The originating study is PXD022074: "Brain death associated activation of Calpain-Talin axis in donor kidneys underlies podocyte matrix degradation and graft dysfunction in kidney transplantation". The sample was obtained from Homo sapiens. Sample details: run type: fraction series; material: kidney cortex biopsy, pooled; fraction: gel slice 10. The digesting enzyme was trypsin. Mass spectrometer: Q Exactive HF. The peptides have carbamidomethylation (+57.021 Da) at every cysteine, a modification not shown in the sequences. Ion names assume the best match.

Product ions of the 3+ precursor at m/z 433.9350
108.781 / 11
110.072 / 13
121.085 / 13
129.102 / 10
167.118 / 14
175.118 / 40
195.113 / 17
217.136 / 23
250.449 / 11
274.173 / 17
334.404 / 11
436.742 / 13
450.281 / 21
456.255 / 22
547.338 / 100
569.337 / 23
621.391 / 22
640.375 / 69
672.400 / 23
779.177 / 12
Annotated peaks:
- 175.12: y1
- 450.28: y3
- 547.34: y4
- 274.17: y4++
- 456.26: b4
- 569.34: b5
- 640.38: b6
Shortlist:
1. RAEVLALPFKR: 0.99
Modifications: none; Elemental formula: C60H102N18O14; Theoretical neutral mass: 1298.7823 Da; Precursor error: +0.7 ppm; Bonds covered: 6 of 10; Taxon: Homo sapiens; Residues whose order the peaks leave open: R1-V4, F9-K10